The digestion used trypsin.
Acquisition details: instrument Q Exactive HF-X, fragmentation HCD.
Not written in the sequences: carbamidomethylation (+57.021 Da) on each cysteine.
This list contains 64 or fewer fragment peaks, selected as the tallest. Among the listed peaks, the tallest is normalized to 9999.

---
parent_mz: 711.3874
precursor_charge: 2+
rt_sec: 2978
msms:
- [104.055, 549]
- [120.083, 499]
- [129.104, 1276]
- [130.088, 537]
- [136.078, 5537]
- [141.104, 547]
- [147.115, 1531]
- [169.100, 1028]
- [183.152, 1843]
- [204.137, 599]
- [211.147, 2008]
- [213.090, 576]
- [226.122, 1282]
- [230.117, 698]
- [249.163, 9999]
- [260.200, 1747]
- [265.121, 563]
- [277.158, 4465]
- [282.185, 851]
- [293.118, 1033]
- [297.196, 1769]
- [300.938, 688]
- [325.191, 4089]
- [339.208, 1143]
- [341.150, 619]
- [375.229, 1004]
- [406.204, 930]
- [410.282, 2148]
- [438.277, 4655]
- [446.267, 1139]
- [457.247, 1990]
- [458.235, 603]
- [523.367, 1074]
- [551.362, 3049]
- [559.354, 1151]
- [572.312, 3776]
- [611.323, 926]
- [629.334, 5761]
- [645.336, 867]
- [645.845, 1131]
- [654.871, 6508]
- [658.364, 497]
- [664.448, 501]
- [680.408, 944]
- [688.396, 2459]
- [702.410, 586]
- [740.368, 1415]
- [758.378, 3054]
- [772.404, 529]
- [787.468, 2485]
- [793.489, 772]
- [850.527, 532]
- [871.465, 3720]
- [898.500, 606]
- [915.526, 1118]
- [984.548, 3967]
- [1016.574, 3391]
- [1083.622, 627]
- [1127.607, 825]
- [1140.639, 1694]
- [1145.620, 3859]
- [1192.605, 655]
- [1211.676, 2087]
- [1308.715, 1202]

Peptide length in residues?
Residues: 12.

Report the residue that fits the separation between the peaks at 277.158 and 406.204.
The residue mass of glutamate (E) is 129.043, which matches the gap of 129.046.

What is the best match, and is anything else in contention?
LYETQVELADLK (confidence 99%)

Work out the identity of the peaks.
249.163 -> a(2)+ | 136.078 -> imm Y | 277.158 -> b(2)+ | 1145.620 -> y(10)+ | 1016.574 -> y(9)+ | 787.468 -> y(7)+ | 688.396 -> y(6)+ | 260.200 -> y(2)+ | 147.115 -> y(1)+ | 129.104 -> y(1)-H2O+ | 559.354 -> y(5)+ | 446.267 -> y(4)+ | 645.845 -> y(11)-H2O++ | 915.526 -> y(8)+ | 375.229 -> y(3)+ | 406.204 -> b(3)+ | 1127.607 -> y(10)-H2O+ | 898.500 -> y(8)-NH3+ | 130.088 -> y(1)-NH3+

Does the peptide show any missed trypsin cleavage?
There are none.

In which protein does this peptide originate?
Cell shape-determining protein MreC (mreC, A0AAW8RB56, Carnobacterium divergens), residues 86 to 97.

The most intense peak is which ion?
Identity of m/z 249.163: a(2)+ - the first 2 residues (LY), charge 1+, minus CO.

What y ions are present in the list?
y1, y2, y3, y4, y5, y6, y7, y8, y9 and y10.